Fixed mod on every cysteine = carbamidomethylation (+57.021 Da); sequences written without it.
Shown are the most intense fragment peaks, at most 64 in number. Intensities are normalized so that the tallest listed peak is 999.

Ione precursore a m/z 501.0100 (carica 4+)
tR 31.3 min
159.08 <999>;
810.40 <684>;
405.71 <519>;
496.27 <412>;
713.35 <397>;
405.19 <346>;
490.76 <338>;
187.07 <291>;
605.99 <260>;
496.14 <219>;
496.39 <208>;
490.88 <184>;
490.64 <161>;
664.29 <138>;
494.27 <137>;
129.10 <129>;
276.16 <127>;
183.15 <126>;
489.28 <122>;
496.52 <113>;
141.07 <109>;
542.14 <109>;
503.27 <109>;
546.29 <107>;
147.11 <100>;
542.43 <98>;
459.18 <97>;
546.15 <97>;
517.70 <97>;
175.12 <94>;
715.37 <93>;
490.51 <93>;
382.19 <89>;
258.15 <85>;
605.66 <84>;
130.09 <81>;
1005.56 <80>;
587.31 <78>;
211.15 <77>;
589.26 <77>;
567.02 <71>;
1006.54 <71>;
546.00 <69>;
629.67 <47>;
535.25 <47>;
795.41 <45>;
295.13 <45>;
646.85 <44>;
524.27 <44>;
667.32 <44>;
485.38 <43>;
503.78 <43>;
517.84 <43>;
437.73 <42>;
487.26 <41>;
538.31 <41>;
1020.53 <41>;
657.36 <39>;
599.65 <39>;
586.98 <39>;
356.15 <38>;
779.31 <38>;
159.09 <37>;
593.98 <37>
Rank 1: DAGTLNHGSKPLPPNPEEK
Est. probability: 90%
Lower-ranked matches: none close
Monoisotopic mass: 1999.9963 Da
Error: +7.3 ppm
Species: Homo sapiens
Annotated peaks:
147.11  y1 +K
276.16  y2 +E
713.35  y6
810.40  y7 +P
405.71  y7^2
1020.53  y9 +PL
646.85  y12^2 +GSK
715.37  y13^2 +H
605.66  y17^3
187.07  b2 +DA
129.10  y1-18
130.09  y1-17
258.15  y2-18
587.31  b12-18^2
159.08  a2
183.15  int(PL-28)
211.15  int(PL)
356.15  int(PEE)
535.25  int(PPNPE)

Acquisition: Taxon: Homo sapiens. Digestion enzyme: trypsin. Fragmentation used: HCD.